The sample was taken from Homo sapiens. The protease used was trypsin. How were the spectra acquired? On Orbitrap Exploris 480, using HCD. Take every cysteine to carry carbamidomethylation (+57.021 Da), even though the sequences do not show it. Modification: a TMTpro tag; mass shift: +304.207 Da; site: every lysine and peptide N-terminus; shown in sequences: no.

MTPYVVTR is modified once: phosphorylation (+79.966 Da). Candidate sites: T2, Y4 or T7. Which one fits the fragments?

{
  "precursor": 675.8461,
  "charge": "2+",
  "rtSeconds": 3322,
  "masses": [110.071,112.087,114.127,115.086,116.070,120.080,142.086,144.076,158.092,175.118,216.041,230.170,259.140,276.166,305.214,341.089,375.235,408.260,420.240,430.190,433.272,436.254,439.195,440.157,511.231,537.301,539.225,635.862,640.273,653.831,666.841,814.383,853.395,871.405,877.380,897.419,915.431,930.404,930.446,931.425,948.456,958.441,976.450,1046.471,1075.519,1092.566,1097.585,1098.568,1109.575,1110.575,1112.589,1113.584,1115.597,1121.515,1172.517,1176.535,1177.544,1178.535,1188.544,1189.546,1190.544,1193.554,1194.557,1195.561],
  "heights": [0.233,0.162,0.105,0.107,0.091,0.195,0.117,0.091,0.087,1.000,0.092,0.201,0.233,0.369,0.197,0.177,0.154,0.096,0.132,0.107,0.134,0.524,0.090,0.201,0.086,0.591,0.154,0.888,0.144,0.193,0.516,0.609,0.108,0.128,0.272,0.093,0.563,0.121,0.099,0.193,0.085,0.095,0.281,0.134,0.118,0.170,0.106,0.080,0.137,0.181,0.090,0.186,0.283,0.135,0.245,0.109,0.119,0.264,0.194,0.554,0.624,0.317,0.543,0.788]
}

Site = Y4; peptide = MTPY(ph)VVTR. b2 at 537.301 and y6 at 814.383 can be explained by Y4 but not by T2. y2 at 276.166, b4 at 877.380 and b5 at 976.450 can be matched with the modification on Y4, but not with it on T7.

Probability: 99%
Peak annotations:
- y1, 175.118
- y2, 276.166
- y3, 375.235
- y6, 814.383
- y7, 915.431
- b1, 436.254
- b2, 537.301
- b4, 877.380
- b5, 976.450
- b6, 1075.519
- y1-NH3, 158.092
- y2-NH3, 259.140
- y7-H2O, 897.419
- b5-H2O, 958.441
- a1, 408.260
- a5, 948.456
- precursor-H2O++, 666.841
- internal-PY(ph)V, 440.157
- internal-PY(ph)VV, 539.225
- internal-PY(ph)VVT, 640.273
- imm. R-NH3, 112.087
- imm. Y(ph), 216.041
- whole tag, 305.214